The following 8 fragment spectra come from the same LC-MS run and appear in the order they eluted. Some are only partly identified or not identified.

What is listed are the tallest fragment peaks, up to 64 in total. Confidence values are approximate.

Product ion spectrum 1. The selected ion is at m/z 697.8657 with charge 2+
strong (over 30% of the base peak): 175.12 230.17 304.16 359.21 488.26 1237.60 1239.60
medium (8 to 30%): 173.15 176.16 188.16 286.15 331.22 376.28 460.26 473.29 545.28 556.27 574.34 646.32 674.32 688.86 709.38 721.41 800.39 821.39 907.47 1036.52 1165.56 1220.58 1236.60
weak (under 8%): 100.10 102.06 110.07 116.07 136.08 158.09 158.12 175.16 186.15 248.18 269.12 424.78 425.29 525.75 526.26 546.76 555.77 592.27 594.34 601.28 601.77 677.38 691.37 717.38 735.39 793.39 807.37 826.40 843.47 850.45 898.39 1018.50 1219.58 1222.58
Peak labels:
  102.06 imm. E
  230.17 intact tag
  331.22 a1
  359.21 b1
  376.28 y1
  460.26 a2
  473.29 y2
  488.26 b2
  545.28 b3
  574.34 y3
  646.32 a4
  674.32 b4
  688.86 prec-H2O(2+)
  721.41 y4
  793.39 a5
  821.39 b5
  850.45 y5
  907.47 y6
  1018.50 y7-H2O
  1036.52 y7
Best candidate: [TMT6plex]-EEGEFTD[Dehydrated]K[TMT6plex], probability 90%
Theoretical neutral mass: 1393.7131 Da
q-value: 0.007
Protein: Titin (Ttn, A2ASS6)
Protein positions: 25850-25857

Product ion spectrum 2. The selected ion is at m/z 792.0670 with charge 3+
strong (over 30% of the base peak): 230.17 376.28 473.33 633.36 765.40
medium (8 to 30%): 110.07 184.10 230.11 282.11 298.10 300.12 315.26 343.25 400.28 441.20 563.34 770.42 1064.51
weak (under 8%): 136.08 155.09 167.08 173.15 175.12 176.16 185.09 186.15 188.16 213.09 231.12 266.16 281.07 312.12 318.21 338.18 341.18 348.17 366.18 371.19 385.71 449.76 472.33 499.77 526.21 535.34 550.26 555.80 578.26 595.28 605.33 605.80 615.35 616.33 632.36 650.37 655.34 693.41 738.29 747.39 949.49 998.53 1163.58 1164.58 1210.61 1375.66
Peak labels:
  110.07 imm. H
  136.08 imm. Y
  167.08 internal-PS-H2O
  185.09 internal-PS
  213.09 internal-DP
  230.17 intact tag
  282.11 internal-SDP-H2O
  298.10 internal-HC[Carbamidomethyl]
  300.12 internal-SDP
  315.26 a1
  338.18 internal-K[Succinyl]H-CO
  343.25 b1
  366.18 internal-K[Succinyl]H
  376.28 y1
  385.71 y4(2+)
  400.28 b2
  441.20 internal-PDK[Succinyl]
  473.33 y2
  499.77 y5(2+)
  526.21 internal-K[Succinyl]HC[Carbamidomethyl]
  535.34 a3
  563.34 b3
  578.26 internal-PDK[Succinyl]H
  605.80 y7(2+)
  615.35 y3-H2O
  616.33 y3-NH3
  632.36 b4-H2O
  633.36 y3
  650.37 b4
  655.34 y8(2+)
  738.29 internal-PDK[Succinyl]HC[Carbamidomethyl]
  747.39 b5-H2O
  765.40 b5
  770.42 y4
  949.49 b7
  998.53 y5
  1064.51 b8
  1163.58 b9
  1164.58 b9 iso1
  1210.61 y7
  1375.66 b11
Best candidate: [TMT6plex]-IGYSDPSDVPDK[Succinyl]HC[Carbamidomethyl]PK[TMT6plex] as its M+1 isotope, probability 90%
Theoretical neutral mass: 2372.1724 Da
Protein: Titin (Ttn, A2ASS6)
Protein positions: 21459-21474

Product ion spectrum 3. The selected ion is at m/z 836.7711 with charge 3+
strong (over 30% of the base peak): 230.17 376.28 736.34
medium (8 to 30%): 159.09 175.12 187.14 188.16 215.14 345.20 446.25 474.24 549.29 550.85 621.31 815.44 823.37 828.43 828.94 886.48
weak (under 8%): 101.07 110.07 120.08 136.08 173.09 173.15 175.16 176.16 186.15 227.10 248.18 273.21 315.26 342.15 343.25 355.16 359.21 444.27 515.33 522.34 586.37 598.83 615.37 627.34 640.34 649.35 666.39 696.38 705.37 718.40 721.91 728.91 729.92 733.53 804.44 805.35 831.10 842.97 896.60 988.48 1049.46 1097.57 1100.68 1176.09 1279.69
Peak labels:
  101.07 imm. Q
  120.08 imm. F
  136.08 imm. Y
  230.17 intact tag
  345.20 b1
  355.16 internal-PEQ
  376.28 y1
  446.25 a2
  474.24 b2
  522.34 y4(2+)
  550.85 y5(2+)
  615.37 y6(2+)
  621.31 b3
  729.92 y8(2+)
  733.53 y2
  736.34 b4
  805.35 b5-H2O
  823.37 b5
  842.97 y10(2+)
  886.48 y11(2+)
  896.60 y3
  1049.46 b7
  1100.68 y5
Best candidate: [TMT6plex]-DEFDSPEQTEGFYK[TMT6plex]K[TMT6plex] as its M+1 isotope, probability 99%
Theoretical neutral mass: 2506.2836 Da
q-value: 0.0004
Protein: Ribosomal L1 domain-containing protein 1 (Rsl1d1, Q8BVY0)
Protein positions: 101-115

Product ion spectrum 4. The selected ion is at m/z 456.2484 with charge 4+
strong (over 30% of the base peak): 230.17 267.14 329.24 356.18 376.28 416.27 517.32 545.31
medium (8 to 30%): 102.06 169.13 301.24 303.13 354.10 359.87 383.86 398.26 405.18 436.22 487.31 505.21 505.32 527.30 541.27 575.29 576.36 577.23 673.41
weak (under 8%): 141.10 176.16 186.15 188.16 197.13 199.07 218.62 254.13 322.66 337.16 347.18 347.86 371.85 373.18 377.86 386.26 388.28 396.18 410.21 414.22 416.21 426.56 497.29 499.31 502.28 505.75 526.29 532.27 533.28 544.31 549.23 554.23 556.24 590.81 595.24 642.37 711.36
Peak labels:
  102.06 imm. E
  169.13 internal-PV-CO
  197.13 internal-PV
  230.17 intact tag
  301.24 a1
  329.24 b1
  376.28 y1
  388.28 a2
  398.26 b2-H2O
  405.18 y5-NH3(2+)
  416.27 b2
  487.31 y2-H2O
  505.32 y2
  505.75 y7(2+)
  517.32 a3
  527.30 b3-H2O
  532.27 y8-H2O(2+)
  541.27 y8(2+)
  545.31 b3
  576.36 y3
  590.81 y9(2+)
  642.37 b4
  673.41 y4
Best candidate: [TMT6plex]-VSEPVAALDPAEK[TMT6plex] with a calcium ion in place of two protons (+37.947 Da) (unlocalised), probability 90%
Protein: Myomesin-1 (Myom1, Q62234)
Protein positions: 578-590

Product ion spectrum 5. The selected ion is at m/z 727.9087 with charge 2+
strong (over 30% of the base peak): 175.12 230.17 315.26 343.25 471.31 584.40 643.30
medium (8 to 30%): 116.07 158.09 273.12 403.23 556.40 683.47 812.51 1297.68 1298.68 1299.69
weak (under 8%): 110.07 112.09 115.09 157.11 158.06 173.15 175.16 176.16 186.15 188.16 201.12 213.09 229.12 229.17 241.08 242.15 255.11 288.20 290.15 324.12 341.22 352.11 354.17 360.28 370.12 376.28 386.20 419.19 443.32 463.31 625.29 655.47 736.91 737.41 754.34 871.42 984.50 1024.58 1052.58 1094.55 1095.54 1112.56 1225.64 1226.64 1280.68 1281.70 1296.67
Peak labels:
  112.09 imm. R-NH3
  157.11 y1-H2O
  158.09 y1-NH3
  175.12 y1
  201.12 internal-VE-CO
  213.09 internal-EE[Dehydrated]-CO
  229.12 internal-VE
  230.17 intact tag
  241.08 internal-EE[Dehydrated]
  242.15 internal-QL
  273.12 y2-NH3
  290.15 y2
  315.26 a1
  341.22 internal-QLV
  343.25 b1
  352.11 internal-EE[Dehydrated]E-H2O
  354.17 internal-E[Dehydrated]EL
  370.12 internal-EE[Dehydrated]E
  386.20 y3-NH3
  403.23 y3
  443.32 a2
  471.31 b2
  556.40 a3
  584.40 b3
  625.29 y5-H2O
  643.30 y5
  655.47 a4
  683.47 b4
  754.34 y6-H2O
  812.51 b5
  871.42 y7
  984.50 y8
  1024.58 a7
  1052.58 b7
  1094.55 y9-H2O
  1095.54 y9-NH3
  1112.56 y9
  1280.68 b9
  1281.70 b9 iso1
Best candidate: [TMT6plex]-IQLVEE[Dehydrated]ELDR, probability 45% or [TMT6plex]-IQLVEEE[Dehydrated]LDR, probability 45%
Localization is not certain.

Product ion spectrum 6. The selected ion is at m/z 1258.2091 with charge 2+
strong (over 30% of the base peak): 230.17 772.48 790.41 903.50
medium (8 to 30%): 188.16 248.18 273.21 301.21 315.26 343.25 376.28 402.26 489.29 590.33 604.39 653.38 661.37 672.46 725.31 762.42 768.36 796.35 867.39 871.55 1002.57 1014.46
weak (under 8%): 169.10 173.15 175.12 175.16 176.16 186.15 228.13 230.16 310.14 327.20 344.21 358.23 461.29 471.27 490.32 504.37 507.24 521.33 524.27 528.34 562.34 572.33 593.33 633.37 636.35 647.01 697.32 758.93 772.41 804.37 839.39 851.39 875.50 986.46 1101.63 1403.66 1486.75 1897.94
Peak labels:
  169.10 internal-PA
  228.13 internal-VQ
  230.17 intact tag
  273.21 a1
  301.21 b1
  327.20 internal-VVQ
  376.28 y1
  402.26 b2
  461.29 a3
  471.27 b3-H2O
  489.29 b3
  562.34 a4
  572.33 b4-H2O
  590.33 b4
  604.39 y2
  633.37 a5
  661.37 b5
  762.42 a6
  772.41 b6-H2O
  772.48 y4
  790.41 b6
  871.55 y5
  875.50 a7
  903.50 b7
  1002.57 b8
  1101.63 b9
Best candidate: [TMT6plex]-ATSTAELVVQGEEVVPAK[Succinyl]K[TMT6plex] as its M+1 isotope, probability 90%
Theoretical neutral mass: 2513.3994 Da
Protein: Titin (Ttn, A2ASS6)
Protein positions: 185-203

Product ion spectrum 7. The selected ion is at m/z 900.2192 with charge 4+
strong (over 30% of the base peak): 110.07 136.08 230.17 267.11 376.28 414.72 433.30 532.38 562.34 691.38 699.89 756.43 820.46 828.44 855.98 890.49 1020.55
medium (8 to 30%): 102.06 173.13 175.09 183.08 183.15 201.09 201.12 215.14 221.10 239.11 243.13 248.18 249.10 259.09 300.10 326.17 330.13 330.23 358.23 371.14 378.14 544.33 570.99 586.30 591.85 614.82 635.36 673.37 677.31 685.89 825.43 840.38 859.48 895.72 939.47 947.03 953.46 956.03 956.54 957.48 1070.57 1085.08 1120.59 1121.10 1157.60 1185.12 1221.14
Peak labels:
  102.06 imm. E
  110.07 imm. H
  173.13 internal-SL-CO
  183.08 internal-Q[Ammonia-loss]A
  201.09 internal-EA
  201.12 internal-SL
  215.14 internal-EL-CO
  230.17 intact tag
  239.11 internal-EH-CO
  243.13 internal-EL
  249.10 internal-EH-H2O
  259.09 internal-EE
  267.11 internal-EH
  330.13 internal-EEA
  330.23 a1
  358.23 b1
  376.28 y1
  414.72 y5(2+)
  433.30 y2
  544.33 y3-H2O
  562.34 y3
  591.85 b6-H2O(2+)
  614.82 y9(2+)
  635.36 b7-H2O(2+)
  673.37 y4-H2O
  691.38 y4
  699.89 b8-H2O(2+)
  756.43 b9-H2O(2+)
  825.43 b5-H2O
  828.44 y5
  895.72 prec-H2O(4+)
  939.47 y6-H2O
  957.48 y6
  1070.57 y7
  1121.10 b16(2+)
  1157.60 y8
Best candidate: [TMT6plex]-QIDQEK[TMT6plex]SELQ[Ammonia-loss]ASLEEAEASLEHEEGK[TMT6plex], probability 20% or [TMT6plex]-QIDQ[Ammonia-loss]EK[TMT6plex]SELQASLEEAEASLEHEEGK[TMT6plex], probability 15% or anything else, probability 65%
Localization is not certain.

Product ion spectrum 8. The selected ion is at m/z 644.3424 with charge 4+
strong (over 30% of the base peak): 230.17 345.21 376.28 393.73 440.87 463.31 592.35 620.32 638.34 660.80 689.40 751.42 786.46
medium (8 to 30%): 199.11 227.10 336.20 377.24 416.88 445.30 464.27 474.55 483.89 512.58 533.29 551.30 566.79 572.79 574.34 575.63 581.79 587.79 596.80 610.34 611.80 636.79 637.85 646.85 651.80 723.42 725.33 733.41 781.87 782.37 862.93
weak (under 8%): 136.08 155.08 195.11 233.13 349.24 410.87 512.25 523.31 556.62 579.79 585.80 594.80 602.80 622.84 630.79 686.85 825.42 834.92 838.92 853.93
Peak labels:
  136.08 imm. Y
  155.08 internal-GP
  195.11 internal-PP
  199.11 internal-PE-CO
  227.10 internal-PE
  230.17 intact tag
  336.20 y4-H2O(2+)
  345.21 y4(2+)
  349.24 a1
  376.28 y1
  377.24 b1
  393.73 y5(2+)
  445.30 y2-H2O
  463.31 y2
  464.27 b2
  523.31 a3
  533.29 b3-H2O
  551.30 b3
  574.34 y3-H2O
  592.35 y3
  610.34 a4
  620.32 b4-H2O
  638.34 b4
  689.40 y4
  723.42 a5
  733.41 b5-H2O
  751.42 b5
  786.46 y5
  825.42 y12-H2O(2+)
  853.93 y13-H2O(2+)
  862.93 y13(2+)
Best candidate: [TMT6plex]-FSSSIVGPYDEIILPPESK[TMT6plex] and a calcium ion in place of two protons (+37.947 Da), position not fixed by the fragments, probability 90%
Protein: Oxaloacetate tautomerase Fahd2a, mitochondrial (Fahd2a, Q3TC72)
Protein positions: 136-154

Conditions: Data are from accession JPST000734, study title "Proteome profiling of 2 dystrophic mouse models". Organism(s): Mus musculus. Conditions of this sample: strain: C57BL/6 background; material: tibialis anterior muscle; health: mixed: healthy and Duchenne muscular dystrophy models; multiplexed genotypes: wild type, mdx, mdx52 (3 mice each); fraction: IEF fraction 28. The proteins had been digested by trypsin. Spectra were acquired by HCD fragmentation; the instrument was Q Exactive.